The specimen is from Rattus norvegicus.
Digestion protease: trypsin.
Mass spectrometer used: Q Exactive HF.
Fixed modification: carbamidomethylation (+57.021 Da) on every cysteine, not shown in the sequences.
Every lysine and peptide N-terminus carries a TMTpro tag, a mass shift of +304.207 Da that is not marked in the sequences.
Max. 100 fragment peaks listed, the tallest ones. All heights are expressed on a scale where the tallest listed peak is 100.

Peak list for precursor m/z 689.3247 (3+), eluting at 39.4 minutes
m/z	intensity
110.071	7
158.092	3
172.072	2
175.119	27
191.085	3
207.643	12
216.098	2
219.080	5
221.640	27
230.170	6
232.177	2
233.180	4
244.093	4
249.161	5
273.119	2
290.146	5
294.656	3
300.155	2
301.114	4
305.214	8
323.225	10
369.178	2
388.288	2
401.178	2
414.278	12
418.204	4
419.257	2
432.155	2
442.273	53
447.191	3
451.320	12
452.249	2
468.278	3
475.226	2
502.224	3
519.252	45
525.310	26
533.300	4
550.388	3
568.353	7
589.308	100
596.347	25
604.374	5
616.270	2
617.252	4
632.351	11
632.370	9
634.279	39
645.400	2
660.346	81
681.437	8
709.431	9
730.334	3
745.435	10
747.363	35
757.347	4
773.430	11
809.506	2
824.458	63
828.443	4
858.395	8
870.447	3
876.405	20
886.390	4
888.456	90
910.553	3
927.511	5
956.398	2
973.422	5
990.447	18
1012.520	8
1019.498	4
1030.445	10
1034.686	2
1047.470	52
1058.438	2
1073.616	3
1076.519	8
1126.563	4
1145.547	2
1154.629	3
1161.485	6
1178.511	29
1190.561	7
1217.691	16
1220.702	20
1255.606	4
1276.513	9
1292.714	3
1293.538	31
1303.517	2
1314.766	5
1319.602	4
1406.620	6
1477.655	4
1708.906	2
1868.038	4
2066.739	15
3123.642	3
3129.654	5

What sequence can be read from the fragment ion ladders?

Given a precursor m/z of 689.3247 and a charge of 3+, the neutral mass equals 2064.952 Da.

Series: y; read from: C-terminus; start: water plus a proton (19.018):
y1 175.119: +156.101 = R
y2 290.146: +115.027 = a gap consistent with D
y3 418.204: +128.058 = Q
y4 519.252: +101.048 = T
y5 634.279: +115.027 = D
y6 747.363: +113.084 = L/I
y7 876.405: +129.042 = E
y8 990.447: +114.042 = N
y9 1047.470: +57.023 = G
y10 1178.511: +131.041 = M
y11 1293.538: +115.027 = D
y12 1406.620: +113.082 = L/I
y13 1477.655: +71.035 = A
Delta mass, final y ion to intact peptide (MH+): 588.30 = possibly H + M(+15.99), after taking off the terminal +304.21 (order not shown)

Start at 1.007 (a proton) and follow the b series from the N-terminus:
b1 442.273: +441.266 = H with the terminal +304.21
b2 589.308: +147.035 = M(+15.99)
b3 660.346: +71.038 = A
b4 773.430: +113.084 = L/I
b5 888.456: +115.026 = D
b6 1019.498: +131.042 = M
b7 1076.519: +57.021 = G
b8 1190.561: +114.042 = N
b9 1319.602: +129.041 = E

What the steps support is HM(ox)ALDMGNELDTQ<gap 115.027>R; they leave the rest open. Any L could be I.

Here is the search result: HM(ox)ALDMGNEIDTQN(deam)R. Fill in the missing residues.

Gap 115.027 -> N(deam) (115.027)
Whole peptide: calculated 2064.953 Da, measured 2064.952.

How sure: very strong
Marked peaks:
mz,ion
110.071,imm. H
158.092,y1-NH3
172.072,internal-GN
175.119,y1
191.085,internal-M(ox)A-CO
216.098,internal-NE-CO
219.080,internal-M(ox)A
221.640,b1^2
244.093,internal-NE
273.119,y2-NH3
290.146,y2
300.155,internal-ALD
301.114,internal-GNE
305.214,cleaved tag
401.178,y3-NH3
414.278,a1
418.204,y3
432.155,internal-MGNE
442.273,b1
447.191,internal-M(ox)ALD
502.224,y4-NH3
519.252,y4
525.310,b2-CH4SO
589.308,b2
596.347,b3-CH4SO
616.270,y5-H2O
617.252,y5-NH3
632.351,a3
634.279,y5
660.346,b3
709.431,b4-CH4SO
730.334,y6-NH3
745.435,a4
747.363,y6
773.430,b4
824.458,b5-CH4SO
858.395,y7-H2O
870.447,b5-H2O
876.405,y7
888.456,b5
973.422,y8-NH3
990.447,y8
1012.520,b7-CH4SO
1019.498,b6
1030.445,y9-NH3
1047.470,y9
1076.519,b7
1126.563,b8-CH4SO
1161.485,y10-NH3
1178.511,y10
1190.561,b8
1255.606,b9-CH4SO
1276.513,y11-NH3
1293.538,y11
1319.602,b9
1406.620,y12
1477.655,y13